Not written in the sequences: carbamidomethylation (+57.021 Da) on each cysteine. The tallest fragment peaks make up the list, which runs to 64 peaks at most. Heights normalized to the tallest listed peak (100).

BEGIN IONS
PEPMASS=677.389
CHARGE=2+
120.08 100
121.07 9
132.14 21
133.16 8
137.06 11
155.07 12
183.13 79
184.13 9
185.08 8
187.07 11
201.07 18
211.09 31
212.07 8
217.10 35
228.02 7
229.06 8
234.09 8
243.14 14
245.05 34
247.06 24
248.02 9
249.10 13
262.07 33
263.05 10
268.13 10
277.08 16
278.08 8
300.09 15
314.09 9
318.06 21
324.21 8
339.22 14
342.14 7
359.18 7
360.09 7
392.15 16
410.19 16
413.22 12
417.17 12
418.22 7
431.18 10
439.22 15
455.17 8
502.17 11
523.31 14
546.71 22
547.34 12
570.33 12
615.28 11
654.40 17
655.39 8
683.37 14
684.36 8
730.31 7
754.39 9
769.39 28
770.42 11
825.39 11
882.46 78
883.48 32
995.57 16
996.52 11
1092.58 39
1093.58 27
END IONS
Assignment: FNPILDMLAALK(+8) (very strong)
Mods: a heavy SILAC label on K12
Molecular formula: C57[13C]6H104N12[15N]2O16S
Calculated monoisotopic mass: 1352.7617 Da
Matched intensity: 44%
Bond coverage: 10 of 11
Organism: Homo sapiens
Measured neutral mass: 1352.763 Da
Order not shown by the fragments: F1-N2
Ion assignments: y8+ = 882.46; y10+ = 1092.58; b2-NH3+ = 245.05; b2+ = 262.07; y8+ M+1 = 883.48; y7+ = 769.39; y10+ M+1 = 1093.58; y10++ = 546.71; y6+ = 654.40; y4-H2O+ = 392.15; y9+ = 995.57; y4+ = 410.19; y3+ = 339.22; y5+ = 523.31; b6-NH3+ = 683.37; y1+ = 155.07; y9+ M+1 = 996.52; y7+ M+1 = 770.42; y1-H2O+ = 137.06; y2+ = 268.13; b4-NH3+ = 455.17; y6+ M+1 = 655.39; a2+ = 234.09; b6-NH3+ M+1 = 684.36; b3-NH3+ = 342.14; b3+ = 359.18

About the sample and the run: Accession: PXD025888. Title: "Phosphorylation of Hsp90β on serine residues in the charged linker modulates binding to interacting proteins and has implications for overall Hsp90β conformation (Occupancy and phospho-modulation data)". This sample is of Homo sapiens origin. Measured on Orbitrap Fusion. Fragment tolerance: 0.5 m/z.